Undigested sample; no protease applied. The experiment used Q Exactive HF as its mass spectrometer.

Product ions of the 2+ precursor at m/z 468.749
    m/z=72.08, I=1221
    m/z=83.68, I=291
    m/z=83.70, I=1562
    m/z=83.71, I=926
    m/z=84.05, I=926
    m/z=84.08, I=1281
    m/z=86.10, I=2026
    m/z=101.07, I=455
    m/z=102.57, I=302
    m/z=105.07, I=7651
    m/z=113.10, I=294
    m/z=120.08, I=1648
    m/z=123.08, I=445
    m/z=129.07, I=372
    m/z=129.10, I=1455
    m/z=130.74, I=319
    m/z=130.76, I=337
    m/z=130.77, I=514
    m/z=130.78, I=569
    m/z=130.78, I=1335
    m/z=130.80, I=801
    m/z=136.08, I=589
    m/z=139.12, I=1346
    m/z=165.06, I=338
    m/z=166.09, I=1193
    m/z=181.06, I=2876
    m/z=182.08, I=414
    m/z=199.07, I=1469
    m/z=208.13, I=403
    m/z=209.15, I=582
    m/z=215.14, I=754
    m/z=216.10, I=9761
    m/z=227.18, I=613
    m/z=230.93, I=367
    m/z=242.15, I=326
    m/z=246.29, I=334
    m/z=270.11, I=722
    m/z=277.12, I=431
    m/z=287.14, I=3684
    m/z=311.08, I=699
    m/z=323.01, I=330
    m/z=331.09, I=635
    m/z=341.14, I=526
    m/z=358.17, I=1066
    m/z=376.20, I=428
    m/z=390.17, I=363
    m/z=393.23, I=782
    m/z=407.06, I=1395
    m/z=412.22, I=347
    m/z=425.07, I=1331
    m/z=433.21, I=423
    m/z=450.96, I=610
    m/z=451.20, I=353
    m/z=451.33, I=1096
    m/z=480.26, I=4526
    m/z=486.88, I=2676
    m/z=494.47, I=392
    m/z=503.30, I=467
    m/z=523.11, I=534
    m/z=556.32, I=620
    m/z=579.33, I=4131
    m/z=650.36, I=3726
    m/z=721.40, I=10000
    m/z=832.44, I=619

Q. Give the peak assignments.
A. 166.09: y1 +F, 393.23: y3 +AR, 480.26: y4 +S, 579.33: y5 +V, 650.36: y6 +A, 721.40: y7 +A, 216.10: b2 +SQ, 287.14: b3 +A, 358.17: b4 +A, 376.20: y3-NH3, 832.44: y8-NH3, 199.07: b2-NH3, 270.11: b3-NH3, 341.14: b4-NH3, 242.15: int. AAV, 72.08: immonium V, 84.05: immonium Q-NH3, 101.07: immonium Q, 120.08: immonium F

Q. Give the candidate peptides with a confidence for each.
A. SQAAVSARF (very high)

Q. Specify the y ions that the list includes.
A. y1, y3, y4, y5, y6 and y7.

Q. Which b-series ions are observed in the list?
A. b2, b3 and b4.

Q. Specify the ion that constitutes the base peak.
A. At m/z 721.40 the ion is y7, which denotes the last 7 residues (AAVSARF), charge 1+.